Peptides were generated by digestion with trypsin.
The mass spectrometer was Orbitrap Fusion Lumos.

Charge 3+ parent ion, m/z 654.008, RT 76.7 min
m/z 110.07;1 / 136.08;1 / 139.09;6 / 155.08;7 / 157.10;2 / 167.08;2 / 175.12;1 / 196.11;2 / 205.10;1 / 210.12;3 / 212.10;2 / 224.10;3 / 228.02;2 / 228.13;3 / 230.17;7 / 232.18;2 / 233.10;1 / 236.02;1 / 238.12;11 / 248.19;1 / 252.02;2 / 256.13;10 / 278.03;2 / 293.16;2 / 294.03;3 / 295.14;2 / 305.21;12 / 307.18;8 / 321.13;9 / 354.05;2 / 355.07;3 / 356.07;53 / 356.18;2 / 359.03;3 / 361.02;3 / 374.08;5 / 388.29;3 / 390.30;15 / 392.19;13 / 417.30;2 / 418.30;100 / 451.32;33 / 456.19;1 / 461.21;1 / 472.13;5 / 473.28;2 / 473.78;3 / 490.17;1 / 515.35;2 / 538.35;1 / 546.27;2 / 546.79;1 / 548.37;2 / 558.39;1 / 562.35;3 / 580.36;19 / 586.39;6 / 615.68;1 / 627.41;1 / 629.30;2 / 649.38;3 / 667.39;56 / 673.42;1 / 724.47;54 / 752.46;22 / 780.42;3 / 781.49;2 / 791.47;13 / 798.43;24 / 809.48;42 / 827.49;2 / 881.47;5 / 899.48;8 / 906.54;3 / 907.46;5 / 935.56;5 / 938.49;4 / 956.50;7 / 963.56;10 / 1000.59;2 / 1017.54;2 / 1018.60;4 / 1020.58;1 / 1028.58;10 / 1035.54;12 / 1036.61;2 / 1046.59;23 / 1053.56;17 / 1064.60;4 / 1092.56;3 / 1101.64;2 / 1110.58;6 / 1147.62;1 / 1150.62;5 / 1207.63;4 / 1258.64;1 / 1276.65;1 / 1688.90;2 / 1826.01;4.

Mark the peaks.
155.08: int. PG; 205.10: int. TM-CO; 212.10: int. GPG; 233.10: int. TM; 238.12: int. PGT-H2O; 256.13: int. PGT; 305.21: tag ion; 390.30: a1; 418.30: b1; 451.32: y1; 490.17: int. PAS(ph)PG; 515.35: b2; 546.79: y8-H2O 2+; 558.39: a3; 562.35: y2-H2O; 580.36: y2; 586.39: b3; 649.38: y3-H2O; 667.39: y3; 752.46: b5-H3PO4; 780.42: y4-H2O; 798.43: y4; 809.48: b6-H3PO4; 881.47: y5-H2O; 899.48: y5; 906.54: b7-H3PO4; 907.46: b6; 938.49: y6-H2O; 956.50: y6; 963.56: b8-H3PO4; 1035.54: y7-H2O; 1053.56: y7; 1064.60: b9-H3PO4; 1092.56: y8-H2O; 1110.58: y8; 1207.63: y9; 1276.65: y10-H3PO4

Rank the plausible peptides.
1. (tmtpro)-LPAS(ph)PGPGTMSEK(tmtpro), probability 99%

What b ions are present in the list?
b1, b2, b3 and b6.

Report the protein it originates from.
Ptms protein (Ptms, Q66JR8), residues 101 to 113.

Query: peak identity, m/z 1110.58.
What appears at m/z 1110.58 is y8, namely the last 8 residues (GPGTMSEK), charge 1+.

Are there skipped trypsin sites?
Zero missed sites.